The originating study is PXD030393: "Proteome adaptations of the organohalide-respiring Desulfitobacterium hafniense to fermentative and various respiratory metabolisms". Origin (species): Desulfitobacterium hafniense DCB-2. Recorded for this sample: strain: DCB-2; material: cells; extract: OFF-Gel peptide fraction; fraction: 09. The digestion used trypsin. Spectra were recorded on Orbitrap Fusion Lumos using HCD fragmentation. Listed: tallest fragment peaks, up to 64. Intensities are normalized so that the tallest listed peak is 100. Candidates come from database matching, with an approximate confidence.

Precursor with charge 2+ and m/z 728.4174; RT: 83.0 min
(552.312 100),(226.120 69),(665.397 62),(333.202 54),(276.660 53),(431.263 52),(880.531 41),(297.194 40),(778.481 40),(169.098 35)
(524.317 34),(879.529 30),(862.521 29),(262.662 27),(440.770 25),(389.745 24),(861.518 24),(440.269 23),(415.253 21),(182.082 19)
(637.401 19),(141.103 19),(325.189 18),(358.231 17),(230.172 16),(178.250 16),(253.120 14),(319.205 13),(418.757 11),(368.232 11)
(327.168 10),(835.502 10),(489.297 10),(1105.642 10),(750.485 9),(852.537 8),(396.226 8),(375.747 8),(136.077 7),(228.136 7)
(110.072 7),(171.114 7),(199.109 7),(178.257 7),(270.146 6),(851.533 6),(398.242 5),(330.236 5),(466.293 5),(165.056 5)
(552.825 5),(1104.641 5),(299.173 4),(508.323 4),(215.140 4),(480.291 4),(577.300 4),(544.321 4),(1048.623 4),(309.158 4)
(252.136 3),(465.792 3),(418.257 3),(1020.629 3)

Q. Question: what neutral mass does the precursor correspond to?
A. Result 1454.820 Da; calc: (m/z − 1.00728) × 2.

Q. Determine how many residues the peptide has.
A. Number of residues: 12.

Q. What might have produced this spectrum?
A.
#1 [TMT6plex]-QGHLLTPAGVAY	0.99

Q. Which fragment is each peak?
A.
  182.082 y1+
  253.120 y2+
  577.300 y6+
  358.231 b1+
  415.253 b2+
  552.312 b3+
  665.397 b4+
  778.481 b5+
  879.529 b6+
  440.269 b6++
  524.317 b8++
  1104.641 b9+
  552.825 b9++
  861.518 b6-H2O+
  431.263 b6-H2O++
  330.236 a1+
  637.401 a4+
  750.485 a5+
  851.533 a6+
  141.103 PA-CO internal
  169.098 PA internal
  171.114 VA internal
  199.109 TP internal
  215.140 LT internal
  226.120 PAG internal
  228.136 AGV internal
  252.136 TPA-H2O internal
  270.146 TPA internal
  299.173 AGVA internal
  325.189 PAGV internal
  327.168 TPAG internal
  396.226 PAGVA internal
  110.072 immonium H
  136.077 immonium Y
  230.172 intact tag
  440.770 b6++ isotope